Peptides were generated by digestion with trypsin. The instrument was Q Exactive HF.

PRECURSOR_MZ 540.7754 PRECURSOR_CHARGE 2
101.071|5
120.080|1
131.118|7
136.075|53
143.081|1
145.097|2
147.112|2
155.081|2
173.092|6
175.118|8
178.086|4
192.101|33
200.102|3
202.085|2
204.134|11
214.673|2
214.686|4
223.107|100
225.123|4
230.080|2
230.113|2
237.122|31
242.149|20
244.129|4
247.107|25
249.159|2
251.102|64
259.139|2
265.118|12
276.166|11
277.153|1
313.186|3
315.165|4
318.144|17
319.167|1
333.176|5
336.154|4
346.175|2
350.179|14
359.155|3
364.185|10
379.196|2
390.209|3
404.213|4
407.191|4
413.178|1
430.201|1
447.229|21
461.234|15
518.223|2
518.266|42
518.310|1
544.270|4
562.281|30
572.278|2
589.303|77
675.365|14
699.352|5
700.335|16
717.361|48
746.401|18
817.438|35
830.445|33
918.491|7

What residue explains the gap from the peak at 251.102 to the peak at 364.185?
The peaks are 113.083 apart, matching leucine or isoleucine (L/I) with residue mass 113.084.

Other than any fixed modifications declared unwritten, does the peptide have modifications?
No modification to report.

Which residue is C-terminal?
Arginine, i.e. R.

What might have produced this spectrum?
SYLQAAGNTR
Match probability: 99%

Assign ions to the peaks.
101.071 (immonium Q), 136.075 (immonium Y), 143.081 (internal-AA), 175.118 (y1+), 200.102 (internal-QA), 223.107 (a2+), 242.149 (internal-LQ), 249.159 (internal-YL-CO), 251.102 (b2+), 259.139 (y2-NH3+), 276.166 (y2+), 277.153 (internal-YL), 313.186 (internal-LQA), 346.175 (b3-H2O+), 350.179 (y7-H2O++), 364.185 (b3+), 390.209 (y3+), 430.201 (y4-NH3+), 447.229 (y4+), 518.266 (y5+), 572.278 (y6-NH3+), 589.303 (y6+), 699.352 (y7-H2O+), 700.335 (y7-NH3+), 717.361 (y7+), 830.445 (y8+)

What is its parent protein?
Inactive pancreatic lipase-related protein 1 (Pnliprp1, A0A2B4SNE4), residues 169 to 178.

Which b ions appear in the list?
b2 and b3.